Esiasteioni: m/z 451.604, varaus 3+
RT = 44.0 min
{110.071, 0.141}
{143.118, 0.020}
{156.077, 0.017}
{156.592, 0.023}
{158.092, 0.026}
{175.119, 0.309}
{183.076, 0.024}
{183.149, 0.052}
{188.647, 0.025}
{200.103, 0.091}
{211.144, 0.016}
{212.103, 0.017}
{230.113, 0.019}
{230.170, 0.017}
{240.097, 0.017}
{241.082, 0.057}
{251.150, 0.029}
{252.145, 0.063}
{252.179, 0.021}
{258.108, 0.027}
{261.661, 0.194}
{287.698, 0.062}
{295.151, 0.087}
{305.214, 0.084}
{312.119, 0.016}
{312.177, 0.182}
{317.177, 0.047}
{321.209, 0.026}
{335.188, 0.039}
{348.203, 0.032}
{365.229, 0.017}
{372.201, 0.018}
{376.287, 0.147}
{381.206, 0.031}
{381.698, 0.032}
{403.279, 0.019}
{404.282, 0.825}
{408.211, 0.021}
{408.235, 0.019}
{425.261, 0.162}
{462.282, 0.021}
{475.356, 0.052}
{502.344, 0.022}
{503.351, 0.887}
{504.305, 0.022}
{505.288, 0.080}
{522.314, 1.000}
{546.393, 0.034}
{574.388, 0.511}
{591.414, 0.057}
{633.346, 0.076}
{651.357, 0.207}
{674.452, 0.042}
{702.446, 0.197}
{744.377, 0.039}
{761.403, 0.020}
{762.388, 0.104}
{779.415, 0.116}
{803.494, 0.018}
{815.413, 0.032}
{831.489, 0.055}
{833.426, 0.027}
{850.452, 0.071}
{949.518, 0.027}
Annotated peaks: y(1)+ = 175.119, y(2)+ = 312.177, y(2)++ = 156.592, y(3)+ = 425.261, y(4)+ = 522.314, y(4)++ = 261.661, y(5)+ = 651.357, y(6)+ = 779.415, y(7)+ = 850.452, y(8)+ = 949.518, b(1)+ = 404.282, b(2)+ = 503.351, b(3)+ = 574.388, b(4)+ = 702.446, b(5)+ = 831.489, y(1)-NH3+ = 158.092, y(2)-NH3+ = 295.151, y(3)-NH3+ = 408.235, y(4)-H2O+ = 504.305, y(4)-NH3+ = 505.288, y(5)-H2O+ = 633.346, y(5)-H2O++ = 317.177, y(6)-H2O+ = 761.403, y(6)-NH3+ = 762.388, y(6)-H2O++ = 381.206, y(6)-NH3++ = 381.698, y(7)-NH3+ = 833.426, a(1)+ = 376.287, a(2)+ = 475.356, a(3)+ = 546.393, a(4)+ = 674.452, a(5)+ = 803.494, int. PL-CO = 183.149, int. AQ = 200.103, int. PL = 211.144, int. QE-CO = 230.113, int. QE-H2O = 240.097, int. LH = 251.150, int. QE = 258.108, int. PLH = 348.203, imm H = 110.071, cleaved tag = 305.214
Proposed peptide: [TMTpro]-VVAQEPLHR
Probability correct: 99%
Next best: nothing close
Molecular formula: C54[13C]7H102N16[15N]2O16
Explained intensity: 90%
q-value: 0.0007
Protein match: 116 kDa U5 small nuclear ribonucleoprotein component (EFTUD2, Q15029)
Organism: Homo sapiens
Termini: one end was not made by the enzyme

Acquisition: Sample species: Homo sapiens. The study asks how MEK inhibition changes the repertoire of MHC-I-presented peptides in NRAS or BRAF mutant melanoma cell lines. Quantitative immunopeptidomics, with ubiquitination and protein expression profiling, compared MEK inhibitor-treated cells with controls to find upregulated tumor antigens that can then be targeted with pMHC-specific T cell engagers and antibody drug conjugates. The sample: strain: SK-MEL-28; material: melanoma cells. The proteins underwent trypsin digestion. Acquired on Orbitrap Exploris 480 with HCD.